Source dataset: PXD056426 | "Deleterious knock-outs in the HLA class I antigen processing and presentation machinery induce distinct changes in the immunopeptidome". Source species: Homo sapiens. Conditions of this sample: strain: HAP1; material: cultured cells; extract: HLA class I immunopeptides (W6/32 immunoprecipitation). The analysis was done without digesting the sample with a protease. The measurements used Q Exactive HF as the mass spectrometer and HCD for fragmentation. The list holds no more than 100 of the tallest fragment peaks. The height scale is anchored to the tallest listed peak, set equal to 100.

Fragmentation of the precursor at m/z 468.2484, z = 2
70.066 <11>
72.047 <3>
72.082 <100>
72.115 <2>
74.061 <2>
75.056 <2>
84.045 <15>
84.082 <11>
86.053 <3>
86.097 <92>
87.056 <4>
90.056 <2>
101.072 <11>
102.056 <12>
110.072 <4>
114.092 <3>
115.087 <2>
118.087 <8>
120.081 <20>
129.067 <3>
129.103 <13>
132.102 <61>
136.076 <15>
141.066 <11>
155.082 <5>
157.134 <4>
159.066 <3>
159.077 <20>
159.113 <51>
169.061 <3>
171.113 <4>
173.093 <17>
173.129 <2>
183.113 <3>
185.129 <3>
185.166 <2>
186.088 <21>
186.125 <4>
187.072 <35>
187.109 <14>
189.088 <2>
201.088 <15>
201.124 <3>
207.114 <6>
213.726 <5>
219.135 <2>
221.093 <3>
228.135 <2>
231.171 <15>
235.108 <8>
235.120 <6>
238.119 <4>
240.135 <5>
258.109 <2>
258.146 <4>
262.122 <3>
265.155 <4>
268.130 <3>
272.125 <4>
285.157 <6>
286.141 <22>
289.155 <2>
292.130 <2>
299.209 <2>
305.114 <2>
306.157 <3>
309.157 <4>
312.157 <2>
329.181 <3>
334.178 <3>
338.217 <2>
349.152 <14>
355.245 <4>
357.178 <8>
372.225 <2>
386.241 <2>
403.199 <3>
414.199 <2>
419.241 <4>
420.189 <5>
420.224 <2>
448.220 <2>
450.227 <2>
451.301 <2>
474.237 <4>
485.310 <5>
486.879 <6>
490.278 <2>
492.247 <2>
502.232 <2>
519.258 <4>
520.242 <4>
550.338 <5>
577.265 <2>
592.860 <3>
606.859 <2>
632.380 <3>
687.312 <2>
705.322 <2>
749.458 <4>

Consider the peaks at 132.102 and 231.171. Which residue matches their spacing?
Observed 99.069, residue mass 99.068, matched to valine (V).

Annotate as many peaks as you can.
132.102 [y1+] | 231.171 [y2+] | 187.072 [b2+] | 286.141 [b3+] | 357.178 [b4+] | 520.242 [b5+] | 577.265 [b6+] | 705.322 [b7+] | 114.092 [y1-H2O+] | 169.061 [b2-H2O+] | 268.130 [b3-H2O+] | 502.232 [b5-H2O+] | 687.312 [b7-H2O+] | 159.077 [a2+] | 258.146 [a3+] | 329.181 [a4+] | 492.247 [a5+] | 171.113 [int. VA] | 186.088 [int. GQ] | 207.114 [int. AY-CO] | 221.093 [int. YG] | 228.135 [int. QV] | 235.108 [int. AY] | 285.157 [int. GQV] | 292.130 [int. AYG] | 334.178 [int. VAY] | 349.152 [int. YGQ] | 420.189 [int. AYGQ] | 448.220 [int. YGQV] | 72.082 [immonium V] | 84.045 [immonium E-H2O] | 86.097 [immonium L/I] | 101.072 [immonium Q] | 102.056 [immonium E] | 136.076 [immonium Y]

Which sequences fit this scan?
GEVAYGQVL (secure)

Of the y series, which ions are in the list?
y1 and y2.

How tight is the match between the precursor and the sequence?
The calculated m/z equals 468.2453; accordingly, the error equals +6.7 ppm.